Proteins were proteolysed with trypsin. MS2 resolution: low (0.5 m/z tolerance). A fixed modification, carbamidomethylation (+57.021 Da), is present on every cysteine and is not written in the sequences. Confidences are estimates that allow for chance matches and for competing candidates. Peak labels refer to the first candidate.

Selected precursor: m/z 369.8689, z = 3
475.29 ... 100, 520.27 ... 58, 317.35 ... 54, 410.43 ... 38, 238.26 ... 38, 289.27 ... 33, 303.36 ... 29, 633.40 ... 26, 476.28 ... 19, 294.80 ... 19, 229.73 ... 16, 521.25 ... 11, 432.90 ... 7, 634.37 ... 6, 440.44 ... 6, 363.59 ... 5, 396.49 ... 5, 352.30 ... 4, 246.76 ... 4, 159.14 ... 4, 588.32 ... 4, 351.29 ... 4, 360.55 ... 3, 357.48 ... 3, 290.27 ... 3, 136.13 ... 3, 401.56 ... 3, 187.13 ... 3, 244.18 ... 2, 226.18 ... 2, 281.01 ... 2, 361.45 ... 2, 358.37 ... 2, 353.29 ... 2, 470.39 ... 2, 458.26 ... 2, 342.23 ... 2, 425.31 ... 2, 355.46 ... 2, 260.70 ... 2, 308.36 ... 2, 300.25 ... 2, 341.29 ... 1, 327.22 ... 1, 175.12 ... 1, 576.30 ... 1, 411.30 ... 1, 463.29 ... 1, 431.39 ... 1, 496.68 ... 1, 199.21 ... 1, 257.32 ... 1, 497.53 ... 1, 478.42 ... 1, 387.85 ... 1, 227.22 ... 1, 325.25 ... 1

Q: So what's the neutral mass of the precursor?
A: A neutral mass of 1106.585 Da follows from (m/z − 1.00728) × 3.

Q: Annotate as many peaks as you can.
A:
ion	m/z
y2	289.27
y3	475.29
y3++	238.26
y4	588.32
y4++	294.80
y6++	432.90
b2	244.18
b4	520.27
b5	633.40
b5++	317.35
b6++	410.43
b2-H2O	226.18
imm. Y	136.13
imm. W	159.14
y3 M+1	476.28
b4 M+1	521.25
b5 M+1	634.37

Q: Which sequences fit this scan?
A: DKIYLWNR
Conf.: 0.99
Other possibilities: none

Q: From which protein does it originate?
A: General transcription factor 3C polypeptide 1 (CGI_10027533, K1R465), residues 607 to 614; it is shared, with other genes numbering 4.

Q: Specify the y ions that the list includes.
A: y2, y3, y4 and y6.

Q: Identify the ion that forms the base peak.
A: m/z 475.29 corresponds to y3, i.e. the last 3 residues (WNR), charge 1+.